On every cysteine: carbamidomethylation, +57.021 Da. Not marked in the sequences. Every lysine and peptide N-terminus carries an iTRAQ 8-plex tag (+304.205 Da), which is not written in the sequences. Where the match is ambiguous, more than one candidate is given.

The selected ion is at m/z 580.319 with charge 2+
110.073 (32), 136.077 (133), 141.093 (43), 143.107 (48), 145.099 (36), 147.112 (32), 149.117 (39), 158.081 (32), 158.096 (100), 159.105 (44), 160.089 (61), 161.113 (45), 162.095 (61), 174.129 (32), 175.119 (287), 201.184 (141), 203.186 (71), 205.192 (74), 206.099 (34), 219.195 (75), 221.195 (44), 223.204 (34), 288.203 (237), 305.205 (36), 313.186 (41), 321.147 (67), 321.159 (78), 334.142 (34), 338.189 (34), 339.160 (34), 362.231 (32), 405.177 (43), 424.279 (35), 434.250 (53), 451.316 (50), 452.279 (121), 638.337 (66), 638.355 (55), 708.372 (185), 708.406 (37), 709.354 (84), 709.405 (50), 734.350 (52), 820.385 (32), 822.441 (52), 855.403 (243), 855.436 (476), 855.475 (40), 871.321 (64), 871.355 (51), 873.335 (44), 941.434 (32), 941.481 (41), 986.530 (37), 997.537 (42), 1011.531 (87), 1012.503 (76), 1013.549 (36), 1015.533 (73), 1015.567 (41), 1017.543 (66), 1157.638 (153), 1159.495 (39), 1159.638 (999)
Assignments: 136.08 imm. Y; 175.12 y1; 321.16 y2-NH3; 338.19 y2; 424.28 a1; 452.28 b1; 638.34 b3; 708.37 y6; 1159.64 precursor
Possible peptides:
  FEGAIYR	90%
Mods: only the fixed ones
Explained intensity: 34%
Protein's organism: Felis catus
Residues whose order the peaks leave open: E2-G3, A4-I5

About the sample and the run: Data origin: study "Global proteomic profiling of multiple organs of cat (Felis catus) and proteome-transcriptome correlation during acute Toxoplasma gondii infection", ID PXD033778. The material is from Felis catus. Sample conditions: time: 7 days post-infection. The protease used was trypsin. The instrument was TripleTOF 5600.